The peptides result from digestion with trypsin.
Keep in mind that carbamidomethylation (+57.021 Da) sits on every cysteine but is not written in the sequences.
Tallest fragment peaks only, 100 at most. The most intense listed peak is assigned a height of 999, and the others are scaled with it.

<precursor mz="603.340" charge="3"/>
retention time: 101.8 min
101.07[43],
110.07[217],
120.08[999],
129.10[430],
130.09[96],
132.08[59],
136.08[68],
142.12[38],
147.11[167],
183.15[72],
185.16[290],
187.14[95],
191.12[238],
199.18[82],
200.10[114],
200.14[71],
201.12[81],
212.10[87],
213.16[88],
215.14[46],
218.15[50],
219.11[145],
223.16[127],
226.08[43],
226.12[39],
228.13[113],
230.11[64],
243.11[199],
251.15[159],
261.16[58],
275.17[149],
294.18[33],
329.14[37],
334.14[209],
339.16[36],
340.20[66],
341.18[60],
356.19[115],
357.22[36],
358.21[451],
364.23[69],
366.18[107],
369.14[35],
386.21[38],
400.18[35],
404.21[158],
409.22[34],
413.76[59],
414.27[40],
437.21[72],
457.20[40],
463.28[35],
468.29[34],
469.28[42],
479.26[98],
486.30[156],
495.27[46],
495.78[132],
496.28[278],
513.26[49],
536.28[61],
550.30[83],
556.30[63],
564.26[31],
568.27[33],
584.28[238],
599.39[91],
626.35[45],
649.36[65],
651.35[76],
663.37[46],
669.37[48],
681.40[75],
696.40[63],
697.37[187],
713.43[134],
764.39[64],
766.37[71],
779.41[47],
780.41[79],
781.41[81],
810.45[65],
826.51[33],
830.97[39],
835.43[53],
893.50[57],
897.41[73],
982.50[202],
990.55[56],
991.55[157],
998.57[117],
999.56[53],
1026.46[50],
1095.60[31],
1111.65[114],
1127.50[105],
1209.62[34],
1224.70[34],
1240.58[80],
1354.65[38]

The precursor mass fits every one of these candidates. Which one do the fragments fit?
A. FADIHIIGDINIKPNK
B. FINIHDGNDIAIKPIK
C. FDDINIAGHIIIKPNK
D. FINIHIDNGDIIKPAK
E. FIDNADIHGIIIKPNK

A, sequence FADIHIIGDINIKPNK. Compare the matched b and y ions: 20 for A, 4 for B, 7 for C, 4 for D and 7 for E.

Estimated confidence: near certain, 99%
Fragment matches: 147.11 (y1), 261.16 (y2), 358.21 (y3), 486.30 (y4), 599.39 (y5), 713.43 (y6), 357.22 (y6++), 826.51 (y7), 413.76 (y7++), 998.57 (y9), 1111.65 (y10), 681.40 (y12++), 830.97 (y15++), 219.11 (b2), 334.14 (b3), 584.28 (b5), 697.37 (b6), 810.45 (b7), 982.50 (b9), 1209.62 (b11), 129.10 (y1-H2O), 130.09 (y1-NH3), 340.20 (y3-H2O), 341.18 (y3-NH3), 468.29 (y4-H2O), 469.28 (y4-NH3), 696.40 (y6-NH3), 191.12 (a2), 669.37 (a6), 200.14 (IN-CO internal), 212.10 (PN internal), 223.16 (IH-CO internal), 228.13 (IN internal), 251.15 (IH internal), 364.23 (IHI internal), 366.18 (DIH internal), 400.18 (GDIN internal), 437.21 (ADIH internal), 479.26 (DIHI internal), 110.07 (Imm-H), 120.08 (Imm-F)